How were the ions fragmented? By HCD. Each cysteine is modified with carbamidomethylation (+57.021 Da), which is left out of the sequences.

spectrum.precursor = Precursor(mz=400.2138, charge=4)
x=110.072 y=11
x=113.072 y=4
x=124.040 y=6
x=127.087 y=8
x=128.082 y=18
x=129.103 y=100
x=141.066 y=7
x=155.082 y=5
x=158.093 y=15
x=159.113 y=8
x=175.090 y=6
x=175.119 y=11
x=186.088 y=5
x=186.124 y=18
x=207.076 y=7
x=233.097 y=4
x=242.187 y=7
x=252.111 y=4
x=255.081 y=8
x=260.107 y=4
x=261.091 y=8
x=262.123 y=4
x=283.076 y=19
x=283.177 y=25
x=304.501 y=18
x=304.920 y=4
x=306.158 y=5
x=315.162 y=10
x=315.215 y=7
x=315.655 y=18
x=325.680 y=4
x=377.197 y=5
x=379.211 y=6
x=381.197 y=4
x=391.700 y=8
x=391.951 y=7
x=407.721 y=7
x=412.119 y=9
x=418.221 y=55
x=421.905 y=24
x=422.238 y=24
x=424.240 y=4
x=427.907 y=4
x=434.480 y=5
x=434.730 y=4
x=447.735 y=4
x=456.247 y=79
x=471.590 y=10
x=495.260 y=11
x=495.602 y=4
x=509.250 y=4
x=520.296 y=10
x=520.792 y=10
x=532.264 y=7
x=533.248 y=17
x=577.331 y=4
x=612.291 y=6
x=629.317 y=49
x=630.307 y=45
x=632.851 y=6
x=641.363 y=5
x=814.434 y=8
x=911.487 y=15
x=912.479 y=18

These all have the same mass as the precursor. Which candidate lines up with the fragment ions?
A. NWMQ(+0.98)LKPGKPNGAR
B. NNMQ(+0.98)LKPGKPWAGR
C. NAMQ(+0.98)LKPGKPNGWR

Choice C (NAMQ(+0.98)LKPGKPNGWR). Matched b and y ion counts: 2 for A, 2 for B and 16 for C.

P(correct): 0.90
Could also be: N(+0.98)AMQLKPGKPNGWR (confidence 0.05)
Peak assignments (best match): 175.119 y1, 418.221 y3, 532.264 y4, 629.317 y5, 315.162 y5++, 379.211 y6++, 814.434 y7, 407.721 y7++, 911.487 y8, 456.247 y8++, 304.501 y8+++, 520.296 y9++, 641.363 y11++, 427.907 y11+++, 471.590 y12+++, 186.088 b2, 612.291 y5-NH3, 447.735 y8-NH3++, 632.851 y11-NH3++, 158.093 a2, 283.177 int. KPG